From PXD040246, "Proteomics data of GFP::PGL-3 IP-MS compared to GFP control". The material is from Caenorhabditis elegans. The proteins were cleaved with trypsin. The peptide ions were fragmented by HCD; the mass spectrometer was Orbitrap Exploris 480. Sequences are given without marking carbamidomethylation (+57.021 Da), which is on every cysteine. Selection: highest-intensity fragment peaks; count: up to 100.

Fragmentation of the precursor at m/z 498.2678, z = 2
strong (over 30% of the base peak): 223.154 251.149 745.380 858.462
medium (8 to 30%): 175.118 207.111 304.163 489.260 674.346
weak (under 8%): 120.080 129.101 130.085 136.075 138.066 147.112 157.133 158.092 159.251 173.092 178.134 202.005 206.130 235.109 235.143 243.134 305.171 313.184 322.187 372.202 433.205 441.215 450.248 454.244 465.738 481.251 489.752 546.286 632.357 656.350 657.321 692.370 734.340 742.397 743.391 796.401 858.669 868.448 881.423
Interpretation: HLAQIEER (prob. 99%)
Modified residues: none
Intensity explained: 79%
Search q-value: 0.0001
Taxon: Caenorhabditis elegans
Neutral mass: 994.521 Da
Order not fixed by the main ion series: none
Annotated peaks: 158.092 -> y1-NH3; 175.118 -> y1; 223.154 -> a2; 243.134 -> internal IE; 251.149 -> b2; 304.163 -> y2; 313.184 -> internal LAQ; 322.187 -> b3; 433.205 -> y3; 450.248 -> b4; 489.260 -> precursor-H2O^2; 489.752 -> precursor-NH3^2; 546.286 -> y4; 657.321 -> y5-NH3; 674.346 -> y5; 692.370 -> b6; 745.380 -> y6; 858.462 -> y7